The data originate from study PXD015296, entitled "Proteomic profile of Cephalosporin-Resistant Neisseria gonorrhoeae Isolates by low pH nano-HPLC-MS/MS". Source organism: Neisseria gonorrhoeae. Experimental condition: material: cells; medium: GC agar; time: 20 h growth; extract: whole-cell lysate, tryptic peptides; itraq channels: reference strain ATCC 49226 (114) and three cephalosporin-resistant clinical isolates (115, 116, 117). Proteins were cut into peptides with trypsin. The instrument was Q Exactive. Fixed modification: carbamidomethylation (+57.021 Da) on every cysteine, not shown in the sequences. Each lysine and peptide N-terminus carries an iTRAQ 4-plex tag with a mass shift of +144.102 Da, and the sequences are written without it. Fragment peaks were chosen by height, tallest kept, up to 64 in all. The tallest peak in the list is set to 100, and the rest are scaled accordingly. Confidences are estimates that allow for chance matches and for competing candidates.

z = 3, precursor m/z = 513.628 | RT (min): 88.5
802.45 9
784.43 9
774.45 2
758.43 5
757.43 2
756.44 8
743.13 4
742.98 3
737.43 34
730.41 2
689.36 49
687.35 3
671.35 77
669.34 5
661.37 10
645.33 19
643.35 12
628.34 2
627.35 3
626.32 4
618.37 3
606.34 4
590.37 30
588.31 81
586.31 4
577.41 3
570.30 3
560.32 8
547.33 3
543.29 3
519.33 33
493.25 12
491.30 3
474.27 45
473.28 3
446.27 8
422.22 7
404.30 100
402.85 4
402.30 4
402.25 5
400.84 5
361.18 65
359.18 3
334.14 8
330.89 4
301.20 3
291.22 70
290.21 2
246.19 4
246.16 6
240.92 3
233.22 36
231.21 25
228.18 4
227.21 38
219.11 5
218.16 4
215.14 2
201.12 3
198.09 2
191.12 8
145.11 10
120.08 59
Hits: {"TDLNTLFAN[Deamidated]LK": "99%"}
Elemental formula: C64[13C]6H115N15[15N]2O21
Monoisotopic mass: 1537.8595 Da
Explained intensity: 74%
Order not shown by the fragments: none
Fragment ions: {"120.08": "Imm-F", "145.11": "tag ion", "191.12": "internal-FA-CO", "215.14": "internal-TL", "218.16": "a1", "219.11": "internal-FA", "246.16": "b1", "291.22": "y1", "334.14": "internal-FAN[Deamidated]", "361.18": "b2", "404.30": "y2", "446.27": "a3", "474.27": "b3", "519.33": "y3", "560.32": "a4", "570.30": "b4-H2O", "588.31": "b4", "590.37": "y4", "661.37": "a5", "671.35": "b5-H2O", "689.36": "b5", "737.43": "y5", "774.45": "a6", "784.43": "b6-H2O", "802.45": "b6"}